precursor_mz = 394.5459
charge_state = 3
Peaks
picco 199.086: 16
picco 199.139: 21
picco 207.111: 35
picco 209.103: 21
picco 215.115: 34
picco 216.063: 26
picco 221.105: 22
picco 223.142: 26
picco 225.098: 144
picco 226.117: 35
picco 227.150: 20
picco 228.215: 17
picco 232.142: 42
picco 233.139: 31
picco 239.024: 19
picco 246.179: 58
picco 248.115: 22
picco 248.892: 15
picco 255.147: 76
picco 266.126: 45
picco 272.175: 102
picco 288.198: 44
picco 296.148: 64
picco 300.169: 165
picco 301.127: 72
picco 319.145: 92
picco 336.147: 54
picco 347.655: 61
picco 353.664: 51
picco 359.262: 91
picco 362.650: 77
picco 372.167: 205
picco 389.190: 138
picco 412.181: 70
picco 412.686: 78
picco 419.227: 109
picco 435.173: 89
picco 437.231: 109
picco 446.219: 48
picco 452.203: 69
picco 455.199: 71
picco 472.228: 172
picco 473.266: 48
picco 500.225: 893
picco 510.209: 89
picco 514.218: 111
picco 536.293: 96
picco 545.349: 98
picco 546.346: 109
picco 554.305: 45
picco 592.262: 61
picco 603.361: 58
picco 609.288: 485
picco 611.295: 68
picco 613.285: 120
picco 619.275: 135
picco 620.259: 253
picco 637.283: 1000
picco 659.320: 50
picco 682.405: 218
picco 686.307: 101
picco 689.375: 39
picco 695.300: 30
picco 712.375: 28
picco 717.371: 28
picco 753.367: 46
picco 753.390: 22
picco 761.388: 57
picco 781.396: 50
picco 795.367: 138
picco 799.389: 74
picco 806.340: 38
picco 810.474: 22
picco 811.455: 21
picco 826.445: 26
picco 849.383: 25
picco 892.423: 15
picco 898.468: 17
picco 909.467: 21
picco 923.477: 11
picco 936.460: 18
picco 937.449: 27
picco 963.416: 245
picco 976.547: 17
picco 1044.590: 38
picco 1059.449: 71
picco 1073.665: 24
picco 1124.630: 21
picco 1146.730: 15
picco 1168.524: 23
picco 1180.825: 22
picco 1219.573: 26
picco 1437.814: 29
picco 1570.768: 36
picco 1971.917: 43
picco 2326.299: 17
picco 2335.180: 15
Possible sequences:
  HSFQHWLVK, probability 0.99
Modifications: none; Chemical formula: C57H80N16O12; Monoisotopic mass: 1180.6142 Da; Error: +1.4 ppm; Explained intensity: 55%; Cleavages seen: 6 of 8; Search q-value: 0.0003; Cleavage: one end was not made by the enzyme
Peaks accounted for: b2 (225.10); y2 (246.18); internal QH (266.13); internal WL-CO (272.18); internal WL (300.17); b5 2+ (319.15); y3 (359.26); b3 (372.17); b6 2+ (412.18); internal HWL (437.23); internal QHW (452.20); a4 (472.23); b4 (500.23); y4 (545.35); a5 (609.29); b5-H2O (619.28); b5-NH3 (620.26); b5 (637.28); y5 (682.41); b6-NH3 (806.34); y6 (810.47); b7 (936.46)

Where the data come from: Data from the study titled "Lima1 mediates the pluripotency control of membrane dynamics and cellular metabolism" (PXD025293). The sample is from Mus musculus. Protein digestion was performed with trypsin. The measurements were made on timsTOF Pro. Fragment peaks have been charge-reduced to 1+ wherever their charge could be determined.